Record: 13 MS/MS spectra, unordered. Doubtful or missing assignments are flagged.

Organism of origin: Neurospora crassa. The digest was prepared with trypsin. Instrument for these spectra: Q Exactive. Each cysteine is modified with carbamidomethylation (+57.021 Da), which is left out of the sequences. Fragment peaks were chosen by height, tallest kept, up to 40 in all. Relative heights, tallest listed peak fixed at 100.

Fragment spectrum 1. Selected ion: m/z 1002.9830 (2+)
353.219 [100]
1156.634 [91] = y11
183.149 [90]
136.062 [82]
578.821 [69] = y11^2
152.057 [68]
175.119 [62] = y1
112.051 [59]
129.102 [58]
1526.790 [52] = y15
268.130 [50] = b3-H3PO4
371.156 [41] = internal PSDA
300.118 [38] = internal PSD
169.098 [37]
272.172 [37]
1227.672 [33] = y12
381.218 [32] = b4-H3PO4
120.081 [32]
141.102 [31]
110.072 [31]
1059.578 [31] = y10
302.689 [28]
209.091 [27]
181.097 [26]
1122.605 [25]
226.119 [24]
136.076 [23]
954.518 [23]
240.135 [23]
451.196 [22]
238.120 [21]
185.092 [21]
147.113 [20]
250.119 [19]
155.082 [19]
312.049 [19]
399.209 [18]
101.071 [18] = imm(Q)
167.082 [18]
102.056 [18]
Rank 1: ST[+79.9663]PIPSDAPPSIQSLSTAR
Posterior probability: 0.45
Not ruled out: S[+79.9663]TPIPSDAPPSIQSLSTAR, 0.40
The site of the modification is ambiguous.

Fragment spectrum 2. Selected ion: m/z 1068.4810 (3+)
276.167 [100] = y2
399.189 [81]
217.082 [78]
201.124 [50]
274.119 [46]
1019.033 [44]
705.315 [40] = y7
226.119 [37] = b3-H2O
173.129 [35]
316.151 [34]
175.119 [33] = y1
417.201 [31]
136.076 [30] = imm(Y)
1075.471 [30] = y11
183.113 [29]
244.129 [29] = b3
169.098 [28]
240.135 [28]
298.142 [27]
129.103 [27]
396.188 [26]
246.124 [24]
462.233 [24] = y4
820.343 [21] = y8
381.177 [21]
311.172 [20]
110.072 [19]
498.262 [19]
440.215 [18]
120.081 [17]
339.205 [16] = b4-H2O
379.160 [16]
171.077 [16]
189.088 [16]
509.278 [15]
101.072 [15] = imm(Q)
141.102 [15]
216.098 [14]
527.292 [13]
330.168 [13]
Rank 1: AATISTPLSASNGLDYASQLS[+79.9663]PSADGADADTR
Posterior probability: 0.35
Not ruled out: AATISTPLSASNGLDY[+79.9663]ASQLSPSADGADADTR, 0.05; AATIST[+79.9663]PLSASNGLDYASQLSPSADGADADTR, 0.05
The site of the modification is ambiguous.

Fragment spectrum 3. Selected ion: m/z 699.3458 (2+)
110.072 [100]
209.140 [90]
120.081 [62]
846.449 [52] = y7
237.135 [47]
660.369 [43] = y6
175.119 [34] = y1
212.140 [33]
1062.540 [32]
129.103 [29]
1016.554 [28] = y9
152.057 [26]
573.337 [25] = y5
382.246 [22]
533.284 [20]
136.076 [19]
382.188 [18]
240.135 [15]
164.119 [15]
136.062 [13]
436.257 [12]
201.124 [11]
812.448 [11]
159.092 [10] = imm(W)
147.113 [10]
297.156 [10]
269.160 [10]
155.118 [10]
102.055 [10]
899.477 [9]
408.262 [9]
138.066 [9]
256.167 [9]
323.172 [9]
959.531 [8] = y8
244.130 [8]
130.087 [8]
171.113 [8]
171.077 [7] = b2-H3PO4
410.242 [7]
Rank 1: TS[+79.9663]IGLWSPTSLR
Posterior probability: 0.90
Not ruled out: T[+79.9663]SIGLWSPTSLR, 0.10
The site of the modification is ambiguous.
Mass error: +1.3 ppm; Share of listed intensity explained: 23%; Order taken from the database: T1-I3, P8-L11

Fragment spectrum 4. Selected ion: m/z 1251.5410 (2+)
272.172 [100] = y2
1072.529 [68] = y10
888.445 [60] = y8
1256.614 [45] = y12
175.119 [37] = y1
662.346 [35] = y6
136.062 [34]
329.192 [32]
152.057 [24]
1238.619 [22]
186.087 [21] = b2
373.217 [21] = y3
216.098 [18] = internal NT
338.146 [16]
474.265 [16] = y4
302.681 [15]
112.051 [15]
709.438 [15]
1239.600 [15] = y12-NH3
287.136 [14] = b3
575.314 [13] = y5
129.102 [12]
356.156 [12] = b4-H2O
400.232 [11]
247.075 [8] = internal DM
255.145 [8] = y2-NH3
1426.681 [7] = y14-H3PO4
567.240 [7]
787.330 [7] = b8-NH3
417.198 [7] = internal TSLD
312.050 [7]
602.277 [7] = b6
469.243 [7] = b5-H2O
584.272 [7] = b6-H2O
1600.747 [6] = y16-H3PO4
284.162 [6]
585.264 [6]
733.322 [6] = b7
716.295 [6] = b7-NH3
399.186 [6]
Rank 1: ANTSLDMASSTS[+79.9663]PSPSPESTTTPR
Posterior probability: 0.85
Not ruled out: ANTSLDMASST[+79.9663]SPSPSPESTTTPR, 0.05
The site of the modification is ambiguous.
Mass error: +1.8 ppm; Share of listed intensity explained: 70%; Order taken from the database: A1-N2, S4-D6, A8-S12, P13-S14, P15-S16, P17-E18

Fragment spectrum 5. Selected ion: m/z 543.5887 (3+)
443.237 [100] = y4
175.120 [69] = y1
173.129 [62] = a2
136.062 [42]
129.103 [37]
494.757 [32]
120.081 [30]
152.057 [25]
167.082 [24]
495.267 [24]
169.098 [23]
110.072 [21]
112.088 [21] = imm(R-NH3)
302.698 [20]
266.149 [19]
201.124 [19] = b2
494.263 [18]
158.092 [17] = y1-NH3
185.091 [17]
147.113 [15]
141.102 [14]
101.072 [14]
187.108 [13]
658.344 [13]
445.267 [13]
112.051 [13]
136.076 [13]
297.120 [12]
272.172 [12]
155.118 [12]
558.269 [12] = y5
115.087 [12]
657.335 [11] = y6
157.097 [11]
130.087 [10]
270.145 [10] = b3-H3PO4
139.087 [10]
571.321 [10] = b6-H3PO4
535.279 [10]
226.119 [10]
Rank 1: TVS[+79.9663]ITSTTTVDPNGR
Posterior probability: 0.25
Not ruled out: TVSITS[+79.9663]TTTVDPNGR, 0.20; TVSIT[+79.9663]STTTVDPNGR, 0.15; TVSITST[+79.9663]TTVDPNGR, 0.10
The site of the modification is ambiguous.

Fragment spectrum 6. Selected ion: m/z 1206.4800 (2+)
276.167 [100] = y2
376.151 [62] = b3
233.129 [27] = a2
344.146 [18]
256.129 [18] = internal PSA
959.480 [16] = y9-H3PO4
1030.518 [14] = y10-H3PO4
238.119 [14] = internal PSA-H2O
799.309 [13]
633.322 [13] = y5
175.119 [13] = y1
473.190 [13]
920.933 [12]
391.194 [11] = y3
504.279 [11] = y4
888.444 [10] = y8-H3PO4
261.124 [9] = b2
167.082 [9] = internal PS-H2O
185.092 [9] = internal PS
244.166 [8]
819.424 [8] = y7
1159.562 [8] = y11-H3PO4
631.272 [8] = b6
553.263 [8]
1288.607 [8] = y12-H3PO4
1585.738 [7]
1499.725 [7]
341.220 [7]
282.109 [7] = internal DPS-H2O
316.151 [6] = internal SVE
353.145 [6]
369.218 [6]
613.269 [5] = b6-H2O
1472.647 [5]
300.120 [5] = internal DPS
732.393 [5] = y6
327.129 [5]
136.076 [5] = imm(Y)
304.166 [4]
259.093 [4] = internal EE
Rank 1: PYDPSALS[+79.9663]DEEAAS[+79.9663]SVELDTR
Posterior probability: 0.90
Not ruled out: PYDPSALS[+79.9663]DEEAASS[+79.9663]VELDTR, 0.05
The site of the modification is ambiguous.
Mass error: -0.0 ppm; Share of listed intensity explained: 77%; Order taken from the database: P1-Y2, P4-A6, L7-S14

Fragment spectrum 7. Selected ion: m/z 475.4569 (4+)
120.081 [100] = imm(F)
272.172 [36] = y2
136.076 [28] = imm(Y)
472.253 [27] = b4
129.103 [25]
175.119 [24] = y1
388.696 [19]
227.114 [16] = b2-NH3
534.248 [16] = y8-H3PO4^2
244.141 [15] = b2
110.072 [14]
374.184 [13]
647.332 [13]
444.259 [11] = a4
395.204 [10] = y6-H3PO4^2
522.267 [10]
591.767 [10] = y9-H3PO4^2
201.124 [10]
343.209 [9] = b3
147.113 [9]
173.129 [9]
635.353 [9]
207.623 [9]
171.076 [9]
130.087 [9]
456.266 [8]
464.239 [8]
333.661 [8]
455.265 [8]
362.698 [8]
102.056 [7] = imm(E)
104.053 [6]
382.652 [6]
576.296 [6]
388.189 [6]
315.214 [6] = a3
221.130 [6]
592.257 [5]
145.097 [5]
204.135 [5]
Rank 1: SRVEFDDYYRES[+79.9663]PR
Posterior probability: 0.99
Mass error: -0.6 ppm; Share of listed intensity explained: 56%; Order taken from the database: S1-R2, F5-S12

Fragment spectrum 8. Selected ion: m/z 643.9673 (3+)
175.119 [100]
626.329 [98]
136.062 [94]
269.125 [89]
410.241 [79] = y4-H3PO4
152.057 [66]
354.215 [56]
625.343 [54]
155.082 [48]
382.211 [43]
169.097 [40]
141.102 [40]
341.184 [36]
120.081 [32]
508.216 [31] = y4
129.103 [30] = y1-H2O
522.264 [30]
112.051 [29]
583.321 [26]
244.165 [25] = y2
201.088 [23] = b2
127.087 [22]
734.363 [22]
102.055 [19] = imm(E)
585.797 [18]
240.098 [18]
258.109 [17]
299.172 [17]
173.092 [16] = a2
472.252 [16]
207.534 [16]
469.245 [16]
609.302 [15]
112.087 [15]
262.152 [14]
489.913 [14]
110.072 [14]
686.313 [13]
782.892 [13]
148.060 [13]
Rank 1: AEEQEVPAPASEAIPS[+79.9663]PK
Posterior probability: 0.60

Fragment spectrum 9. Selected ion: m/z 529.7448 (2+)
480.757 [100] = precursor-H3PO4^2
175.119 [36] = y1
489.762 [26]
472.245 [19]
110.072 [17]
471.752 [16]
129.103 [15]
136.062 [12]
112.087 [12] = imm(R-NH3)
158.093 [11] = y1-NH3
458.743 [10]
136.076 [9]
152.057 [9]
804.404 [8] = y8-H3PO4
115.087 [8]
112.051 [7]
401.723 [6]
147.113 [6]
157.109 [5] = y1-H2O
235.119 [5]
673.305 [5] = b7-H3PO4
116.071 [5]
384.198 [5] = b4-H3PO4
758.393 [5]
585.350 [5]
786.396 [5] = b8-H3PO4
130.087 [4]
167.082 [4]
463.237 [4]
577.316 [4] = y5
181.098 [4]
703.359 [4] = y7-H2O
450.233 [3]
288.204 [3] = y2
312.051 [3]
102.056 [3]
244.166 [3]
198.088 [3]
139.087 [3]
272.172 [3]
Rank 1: RT[+79.9663]GSMGTLR
Posterior probability: 0.65
Not ruled out: RTGS[+79.9663]MGTLR, 0.35
The site of the modification is ambiguous.

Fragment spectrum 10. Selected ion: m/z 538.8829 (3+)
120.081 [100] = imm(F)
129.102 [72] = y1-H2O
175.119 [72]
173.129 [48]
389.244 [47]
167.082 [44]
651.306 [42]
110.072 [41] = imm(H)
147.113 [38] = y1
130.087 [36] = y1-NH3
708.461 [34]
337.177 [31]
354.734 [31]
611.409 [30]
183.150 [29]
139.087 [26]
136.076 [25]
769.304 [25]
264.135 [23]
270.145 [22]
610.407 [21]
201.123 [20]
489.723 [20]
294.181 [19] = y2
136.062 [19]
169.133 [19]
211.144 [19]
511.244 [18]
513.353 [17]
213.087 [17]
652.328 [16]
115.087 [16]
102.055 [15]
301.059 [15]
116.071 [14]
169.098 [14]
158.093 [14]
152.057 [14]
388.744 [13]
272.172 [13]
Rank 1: KNSSHS[+79.9663]AT[+79.9663]NSFFK
Posterior probability: 0.15
Not ruled out: KNSSHSAT[+79.9663]NS[+79.9663]FFK, 0.10; KNSSHS[+79.9663]ATNS[+79.9663]FFK, 0.10; KNSS[+79.9663]HSAT[+79.9663]NSFFK, 0.05
The site of the modification is ambiguous.

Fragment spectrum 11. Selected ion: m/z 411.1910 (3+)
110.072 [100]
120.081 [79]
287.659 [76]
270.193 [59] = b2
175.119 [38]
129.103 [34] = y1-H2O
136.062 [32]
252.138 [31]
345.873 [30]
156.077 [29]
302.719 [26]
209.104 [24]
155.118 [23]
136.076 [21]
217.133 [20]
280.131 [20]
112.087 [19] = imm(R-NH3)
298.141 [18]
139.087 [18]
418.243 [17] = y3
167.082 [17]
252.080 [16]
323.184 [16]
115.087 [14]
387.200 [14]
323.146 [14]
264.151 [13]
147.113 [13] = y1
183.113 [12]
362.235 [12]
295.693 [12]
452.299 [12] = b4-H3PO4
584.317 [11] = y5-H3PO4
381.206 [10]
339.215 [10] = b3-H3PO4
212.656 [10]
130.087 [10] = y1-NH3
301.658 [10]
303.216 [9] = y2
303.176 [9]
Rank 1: RLS[+79.9663]IS[+79.9663]PDRK
Posterior probability: 0.90
Mass error: -0.9 ppm; Share of listed intensity explained: 20%; Order taken from the database: R1-L2, S3-P6

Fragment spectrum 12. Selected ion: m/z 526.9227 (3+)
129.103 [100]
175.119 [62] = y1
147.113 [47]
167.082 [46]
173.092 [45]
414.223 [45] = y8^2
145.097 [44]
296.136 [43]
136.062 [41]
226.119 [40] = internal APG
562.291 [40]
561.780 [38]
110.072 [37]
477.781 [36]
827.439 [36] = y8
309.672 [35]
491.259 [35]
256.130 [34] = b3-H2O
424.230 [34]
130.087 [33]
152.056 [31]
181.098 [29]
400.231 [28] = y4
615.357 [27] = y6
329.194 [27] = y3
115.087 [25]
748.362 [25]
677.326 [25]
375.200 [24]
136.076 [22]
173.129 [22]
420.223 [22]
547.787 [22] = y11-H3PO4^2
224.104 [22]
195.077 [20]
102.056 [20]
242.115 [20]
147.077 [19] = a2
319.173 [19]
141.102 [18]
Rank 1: SSVLS[+79.9663]PTPDSKAPGR
Posterior probability: 0.70
Not ruled out: SSVLSPT[+79.9663]PDSKAPGR, 0.10; SS[+79.9663]VLSPTPDSKAPGR, 0.05
The site of the modification is ambiguous.

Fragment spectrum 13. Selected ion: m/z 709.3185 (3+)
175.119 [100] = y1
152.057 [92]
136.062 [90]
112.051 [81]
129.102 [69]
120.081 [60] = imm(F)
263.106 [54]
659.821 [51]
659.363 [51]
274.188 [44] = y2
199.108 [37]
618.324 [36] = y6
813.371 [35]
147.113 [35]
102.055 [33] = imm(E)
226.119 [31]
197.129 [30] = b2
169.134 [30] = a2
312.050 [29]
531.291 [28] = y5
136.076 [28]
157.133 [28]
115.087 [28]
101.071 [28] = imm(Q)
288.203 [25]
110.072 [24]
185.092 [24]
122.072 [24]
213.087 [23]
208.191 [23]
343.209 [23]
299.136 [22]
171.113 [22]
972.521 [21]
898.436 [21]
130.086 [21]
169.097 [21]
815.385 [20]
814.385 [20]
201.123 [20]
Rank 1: VPTPPDFSEAAT[+79.9663]SQSGAEVR
Posterior probability: 0.50
Not ruled out: VPTPPDFSEAATS[+79.9663]QSGAEVR, 0.25; VPT[+79.9663]PPDFSEAATSQSGAEVR, 0.05
The site of the modification is ambiguous.